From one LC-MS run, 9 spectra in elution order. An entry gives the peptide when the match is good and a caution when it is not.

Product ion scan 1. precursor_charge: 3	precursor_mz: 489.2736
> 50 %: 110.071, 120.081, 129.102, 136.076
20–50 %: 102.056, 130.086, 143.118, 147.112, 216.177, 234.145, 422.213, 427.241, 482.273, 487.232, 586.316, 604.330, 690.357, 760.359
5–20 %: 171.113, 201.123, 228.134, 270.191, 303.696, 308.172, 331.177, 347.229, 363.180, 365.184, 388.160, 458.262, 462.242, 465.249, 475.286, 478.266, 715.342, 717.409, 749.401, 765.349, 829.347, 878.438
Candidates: {"NGIHVIDLQ(deam)QTVK": "good"}
Organism: Streptococcus mutans
Peak identities: y1 (147.112); y3 (347.229); y4 (475.286); y5 (604.330); y6 (717.409); b4 (422.213); b7 (749.401); y1-H2O (129.102); y1-NH3 (130.086); y4-NH3 (458.262); y5-H2O (586.316); int. GIH (308.172); Imm-H (110.071)

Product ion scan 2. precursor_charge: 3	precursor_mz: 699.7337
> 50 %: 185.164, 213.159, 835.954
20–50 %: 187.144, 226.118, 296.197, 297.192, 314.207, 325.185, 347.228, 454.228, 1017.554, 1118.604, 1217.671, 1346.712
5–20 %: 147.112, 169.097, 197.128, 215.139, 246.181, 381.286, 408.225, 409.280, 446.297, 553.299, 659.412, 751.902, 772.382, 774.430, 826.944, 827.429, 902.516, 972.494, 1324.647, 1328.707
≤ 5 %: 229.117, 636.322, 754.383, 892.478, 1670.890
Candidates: {"VITLPAGVEVTN(deam)KDNVVTVK": "firm"}
Organism: Streptococcus mutans
Peak identities: y1 (147.112); y2 (246.181); y3 (347.228); y4 (446.297); y6 (659.412); y7 (774.430); y9 (1017.554); y10 (1118.604); y11 (1217.671); y12 (1346.712); y14²⁺ (751.902); y16 (1670.890); y16²⁺ (835.954); b2 (213.159); b3 (314.207); y4-NH3²⁺ (215.139); y12-H2O (1328.707); y16-H2O²⁺ (826.944); y16-NH3²⁺ (827.429); b3-H2O (296.197); b4-H2O (409.280); a2 (185.164); int. PA (169.097); int. PAG (226.118); int. VE (229.117); int. PAGV (325.185); int. PAGVE (454.228); int. PAGVEV (553.299)

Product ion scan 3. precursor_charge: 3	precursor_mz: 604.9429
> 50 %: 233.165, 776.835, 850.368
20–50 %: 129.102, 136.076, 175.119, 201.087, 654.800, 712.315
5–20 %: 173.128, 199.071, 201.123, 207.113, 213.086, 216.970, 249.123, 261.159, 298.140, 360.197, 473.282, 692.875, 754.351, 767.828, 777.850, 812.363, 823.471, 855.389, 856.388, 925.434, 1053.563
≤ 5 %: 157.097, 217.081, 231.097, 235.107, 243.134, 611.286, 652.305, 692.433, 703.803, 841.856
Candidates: none found

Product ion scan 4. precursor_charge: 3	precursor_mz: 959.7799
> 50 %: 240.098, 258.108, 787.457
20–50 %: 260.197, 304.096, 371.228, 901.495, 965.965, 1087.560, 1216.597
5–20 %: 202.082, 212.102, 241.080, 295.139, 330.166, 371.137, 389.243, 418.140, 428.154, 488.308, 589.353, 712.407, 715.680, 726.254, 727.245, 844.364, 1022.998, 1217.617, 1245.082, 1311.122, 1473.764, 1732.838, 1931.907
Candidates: {"EQMGDNSAIAQEEEKEWNPTTVELK picked at isotope +1": "tentative", "EQMGDN(deam)SAIAQEEEKEWNPTTVELK": "speculative", "EQMGDNSAIAQ(deam)EEEKEWNPTTVELK": "speculative"}
Organism: Streptococcus mutans
Peak identities for the first candidate: y2 (260.197); y3 (389.243); y4 (488.308); y5 (589.353); y7 (787.457); y8 (901.495); y9 (1087.560); y10 (1216.597); y12 (1473.764); y16²⁺ (965.965); b2 (258.108); y3-H2O (371.228); b2-H2O (240.098); b2-NH3 (241.080); b3-H2O (371.137); b4-H2O (428.154); int. NS (202.082); int. NP (212.102); int. MGD (304.096); int. TVE (330.166); int. MGDN (418.140)

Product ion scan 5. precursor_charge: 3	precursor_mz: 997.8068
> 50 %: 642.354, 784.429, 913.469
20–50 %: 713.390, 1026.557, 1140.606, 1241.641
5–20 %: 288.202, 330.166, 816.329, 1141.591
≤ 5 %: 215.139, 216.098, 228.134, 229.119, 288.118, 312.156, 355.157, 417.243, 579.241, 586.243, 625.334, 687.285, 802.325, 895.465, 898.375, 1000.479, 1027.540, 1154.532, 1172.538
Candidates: {"ITDAN(deam)GNEVTGVSVDNYTNLEAAPQEIR": "fair", "ITDANGN(deam)EVTGVSVDNYTNLEAAPQEIR": "speculative"}
Peak identities for the first candidate: y2 (288.202); y3 (417.243); y5 (642.354); y6 (713.390); y7 (784.429); y8 (913.469); y9 (1026.557); y10 (1140.606); y11 (1241.641); b2 (215.139); b3 (330.166); b7 (687.285); b8 (816.329); b12 (1172.538); y5-NH3 (625.334); y8-H2O (895.465); b3-H2O (312.156); b9-NH3 (898.375); b12-H2O (1154.532); int. TN (216.098); int. NL (228.134); int. EV (229.119); int. TDA (288.118); int. PQE (355.157)

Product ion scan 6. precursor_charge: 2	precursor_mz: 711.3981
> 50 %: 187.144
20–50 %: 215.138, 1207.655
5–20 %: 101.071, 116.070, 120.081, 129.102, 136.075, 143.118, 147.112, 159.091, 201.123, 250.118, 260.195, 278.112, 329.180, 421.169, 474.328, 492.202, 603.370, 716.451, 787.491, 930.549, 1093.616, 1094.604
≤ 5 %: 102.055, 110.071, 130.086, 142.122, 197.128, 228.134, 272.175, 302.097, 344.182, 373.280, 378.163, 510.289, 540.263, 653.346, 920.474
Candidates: {"TINYE(me)AIETLLK": "good"}
Peak identities: y1 (147.112); y2 (260.195); y3 (373.280); y4 (474.328); y5 (603.370); y6 (716.451); y7 (787.491); y8 (930.549); y9 (1093.616); y10 (1207.655); b2 (215.138); b3 (329.180); y1-H2O (129.102); y1-NH3 (130.086); b2-H2O (197.128); a2 (187.144); int. IN (228.134); int. NY-CO (250.118); int. NY (278.112); int. IET (344.182); int. YE(me)A (378.163); int. NYE(me) (421.169); Imm-E (102.055); Imm-Y (136.075)

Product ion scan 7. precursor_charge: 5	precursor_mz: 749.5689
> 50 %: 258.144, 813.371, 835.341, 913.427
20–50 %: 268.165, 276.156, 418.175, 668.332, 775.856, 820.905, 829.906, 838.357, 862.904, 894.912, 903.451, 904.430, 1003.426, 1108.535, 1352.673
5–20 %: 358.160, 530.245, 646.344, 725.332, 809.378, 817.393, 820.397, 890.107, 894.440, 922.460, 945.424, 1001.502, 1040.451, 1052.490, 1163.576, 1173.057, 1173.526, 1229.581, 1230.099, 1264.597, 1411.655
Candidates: {"ATLEDIKEREETVGSFITVTQEEALAQAAAIDEK plus a calcium ion in place of two protons (+37.947 Da), site not determined": "tentative"}
Peak identities: y2 (276.156); y6 (646.344); y15²⁺ (813.371); y16²⁺ (862.904); y17²⁺ (913.427); b5 (530.245); b15²⁺ (829.906); b16²⁺ (903.451); y2-H2O (258.144); y17-H2O²⁺ (904.430); b3-H2O (268.165); b15-H2O²⁺ (820.905); b16-H2O²⁺ (894.440); b18-H2O²⁺ (1001.502); int. LED (358.160)

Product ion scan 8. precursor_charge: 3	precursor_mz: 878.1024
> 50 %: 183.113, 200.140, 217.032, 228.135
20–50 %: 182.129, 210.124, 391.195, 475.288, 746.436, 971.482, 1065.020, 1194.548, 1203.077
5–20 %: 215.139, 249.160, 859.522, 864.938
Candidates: {"QVYLTSPDDWLQSSMISLATQVK, carrying a sodium ion in place of a proton (+21.982 Da) at an undetermined site": "tentative"}
Peak identities: y4 (475.288); y7 (746.436); y8 (859.522); y15²⁺ (864.938); y19²⁺ (1065.020); y21²⁺ (1203.077); b2 (228.135); b3 (391.195); b2-H2O (210.124); a2 (200.140); int. LT (215.139)

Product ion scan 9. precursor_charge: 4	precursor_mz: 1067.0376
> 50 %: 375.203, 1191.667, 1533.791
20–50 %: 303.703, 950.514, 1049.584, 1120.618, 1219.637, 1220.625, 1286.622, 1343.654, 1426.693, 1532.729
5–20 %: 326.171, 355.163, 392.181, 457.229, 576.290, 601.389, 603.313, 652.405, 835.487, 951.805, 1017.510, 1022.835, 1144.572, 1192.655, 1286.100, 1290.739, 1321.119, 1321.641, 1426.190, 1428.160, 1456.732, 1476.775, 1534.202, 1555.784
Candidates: {"NFIIDLDLGSIPDPIAFGN(deam)MLDHQVGVVEHGLFNGMVNR": "speculative", "NFIIDLDLGSIPDPIAFGNMLDHQVGVVEHGLFN(deam)GMVNR": "speculative", "NFIIDLDLGSIPDPIAFGNMLDHQ(deam)VGVVEHGLFNGMVNR": "speculative"}
Peak identities for the first candidate: y5 (576.290); y10 (1144.572); y23²⁺ (1286.100); y24²⁺ (1321.641); y26²⁺ (1426.693); y28²⁺ (1532.729); b3 (375.203); b5 (603.313); int. IPD (326.171); int. IDLD (457.229)

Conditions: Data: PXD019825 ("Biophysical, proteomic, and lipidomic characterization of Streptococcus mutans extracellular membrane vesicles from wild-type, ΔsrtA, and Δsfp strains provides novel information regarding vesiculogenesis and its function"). The sample comes from Streptococcus mutans serotype C. Proteolysis was carried out with trypsin. Measurements were performed with Q Exactive HF as the instrument.